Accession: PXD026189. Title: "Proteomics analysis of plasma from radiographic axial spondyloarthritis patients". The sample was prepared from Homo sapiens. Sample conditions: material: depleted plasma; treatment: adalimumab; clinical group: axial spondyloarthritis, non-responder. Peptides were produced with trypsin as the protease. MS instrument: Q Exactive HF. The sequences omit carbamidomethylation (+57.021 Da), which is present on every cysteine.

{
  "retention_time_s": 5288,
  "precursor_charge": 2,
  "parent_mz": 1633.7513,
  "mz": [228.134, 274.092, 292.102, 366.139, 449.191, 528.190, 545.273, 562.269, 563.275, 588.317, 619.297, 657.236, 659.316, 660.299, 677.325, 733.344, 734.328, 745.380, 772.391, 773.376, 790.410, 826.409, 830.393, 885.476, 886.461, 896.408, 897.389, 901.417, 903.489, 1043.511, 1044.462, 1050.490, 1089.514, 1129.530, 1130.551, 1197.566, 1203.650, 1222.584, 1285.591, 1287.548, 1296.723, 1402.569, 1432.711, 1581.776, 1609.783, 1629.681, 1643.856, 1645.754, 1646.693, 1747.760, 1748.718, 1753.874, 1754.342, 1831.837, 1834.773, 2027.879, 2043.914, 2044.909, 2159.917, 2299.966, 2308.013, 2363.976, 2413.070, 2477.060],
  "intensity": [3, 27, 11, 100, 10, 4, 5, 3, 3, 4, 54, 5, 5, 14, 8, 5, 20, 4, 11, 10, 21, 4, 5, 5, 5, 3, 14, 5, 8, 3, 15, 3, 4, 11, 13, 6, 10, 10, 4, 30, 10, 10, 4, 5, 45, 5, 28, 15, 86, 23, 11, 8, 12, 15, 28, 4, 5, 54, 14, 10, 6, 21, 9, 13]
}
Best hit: TAGYGINILGM[Oxidation]DPLSTPFDNEFYN[Deamidated]GLCNR
Confidence in the match: 0.99
Not ruled out: nothing close
Cleavages seen: 17 of 28 | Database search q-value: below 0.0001 | Organism: Homo sapiens | Precursor neutral mass: 3265.488 Da
Peak annotations:
m/z 1646.693: y13
m/z 619.297: y5
m/z 2044.909: y17
m/z 1287.548: y10
m/z 1834.773: y15
m/z 1747.760: y14
m/z 2363.976: y20
m/z 790.410: b8
m/z 734.328: y6
m/z 1044.462: y8
m/z 660.299: b7-17
m/z 2159.917: y18
m/z 897.389: y7
m/z 2477.060: y21
m/z 772.391: b8-18
m/z 1222.584: b12
m/z 773.376: b8-17
m/z 449.191: y3
m/z 1402.569: y11
m/z 2413.070: y21-64
m/z 903.489: b9
m/z 677.325: b7
m/z 1629.681: y13-17
m/z 886.461: b9-17
m/z 885.476: b9-18
m/z 545.273: b6-18
m/z 659.316: b7-18
m/z 2027.879: y17-17
m/z 1432.711: b14
m/z 563.275: b6
m/z 228.134: IN internal
m/z 562.269: y4